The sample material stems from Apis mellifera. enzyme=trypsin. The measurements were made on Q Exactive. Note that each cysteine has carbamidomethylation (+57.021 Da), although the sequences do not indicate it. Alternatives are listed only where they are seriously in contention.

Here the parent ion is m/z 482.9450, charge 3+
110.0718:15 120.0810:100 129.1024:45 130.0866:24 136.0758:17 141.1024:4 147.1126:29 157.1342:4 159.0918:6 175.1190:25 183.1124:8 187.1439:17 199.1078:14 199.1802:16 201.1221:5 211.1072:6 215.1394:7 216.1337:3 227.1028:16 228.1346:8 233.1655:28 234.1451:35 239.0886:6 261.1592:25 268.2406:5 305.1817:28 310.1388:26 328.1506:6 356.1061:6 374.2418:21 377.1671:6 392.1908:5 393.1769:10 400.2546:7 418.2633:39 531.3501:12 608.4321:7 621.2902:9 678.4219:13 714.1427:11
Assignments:
120.0810,F immonium
129.1024,y1-H2O
418.2633,y4
234.1451,y2
147.1126,y1
233.1655,int LF-CO
305.1817,y3
310.1388,int PET-H2O
261.1592,int LF
130.0866,y1-NH3
374.2418,int LFI
187.1439,int TL-CO
227.1028,int PE
199.1078,int PE-CO
678.4219,y6
531.3501,y5
228.1346,b2
215.1394,int TL
400.2546,y4-H2O
211.1072,b2-NH3
328.1506,int PET
201.1221,y4-NH3²⁺
216.1337,y2-H2O
Candidate sequences: {"LNPETTLFIIASK": "almost certain, 99%"}
Molecular formula: C67H111N15O20
Theoretical neutral mass: 1445.8130 Da
Precursor mass error: +0.1 ppm
Bonds covered: 7 of 12
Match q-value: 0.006
Source protein: Glucose-6-phosphate isomerase (551154, A0A7M7RA26)
Protein positions: 202-214
Protein's organism: Apis mellifera